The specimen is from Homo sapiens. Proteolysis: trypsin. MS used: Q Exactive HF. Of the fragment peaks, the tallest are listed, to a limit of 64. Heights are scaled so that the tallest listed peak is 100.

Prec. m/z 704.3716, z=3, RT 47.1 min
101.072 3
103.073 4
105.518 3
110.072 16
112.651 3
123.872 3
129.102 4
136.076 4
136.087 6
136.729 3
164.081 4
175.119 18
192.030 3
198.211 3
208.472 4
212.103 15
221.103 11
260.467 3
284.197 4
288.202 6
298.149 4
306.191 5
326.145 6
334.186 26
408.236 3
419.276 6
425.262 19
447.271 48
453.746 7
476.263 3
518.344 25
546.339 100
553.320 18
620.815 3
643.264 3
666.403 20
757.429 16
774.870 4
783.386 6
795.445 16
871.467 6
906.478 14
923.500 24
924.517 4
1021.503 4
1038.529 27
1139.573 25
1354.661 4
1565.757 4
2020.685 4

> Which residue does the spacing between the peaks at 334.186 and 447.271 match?
For a gap of 113.085, the match is leucine or isoleucine (L/I), with residue mass 113.084.

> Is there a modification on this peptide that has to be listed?
Yes. The peptide carries the following: an acetaldehyde adduct on the N-terminus.

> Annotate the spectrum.
b5 at 546.339 | b4 at 447.271 | y8 at 1038.529 | b3 at 334.186 | y9 at 1139.573 | a5 at 518.344 | y7 at 923.500 | y5 at 666.403 | y3 at 425.262 | y4 at 553.320 | y1 at 175.119 | y6 at 795.445 | b7 at 757.429 | Imm-H at 110.072 | int. PN at 212.103 | y7-NH3 at 906.478 | b2 at 221.103 | y7-NH3^2+ at 453.746 | y13^2+ at 783.386 | a1 at 136.087 | b8 at 871.467 | a4 at 419.276 | int. PNN at 326.145 | y2 at 288.202 | a3 at 306.191 | int. GLL at 284.197 | y8-NH3 at 1021.503 | y13-NH3^2+ at 774.870 | y11 at 1354.661 | b1 at 164.081 | y13 at 1565.757 | y3-NH3 at 408.236 | int. PNNTTD at 643.264 | Imm-Q at 101.072 | y10^2+ at 620.815

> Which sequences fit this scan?
(+26)-HGLLVPNNTTDQELQHIR - 90%

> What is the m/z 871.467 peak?
Ion b8 is the peak at m/z 871.467: the first 8 residues (HGLLVPNN), charge 1+.

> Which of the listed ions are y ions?
y1, y2, y3, y4, y5, y6, y7, y8, y9, y10, y11 and y13.

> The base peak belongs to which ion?
It is b5 at m/z 546.339: the first 5 residues (HGLLV), charge 1+.

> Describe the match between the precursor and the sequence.
Theory gives m/z 704.3713; the error is then +0.5 ppm.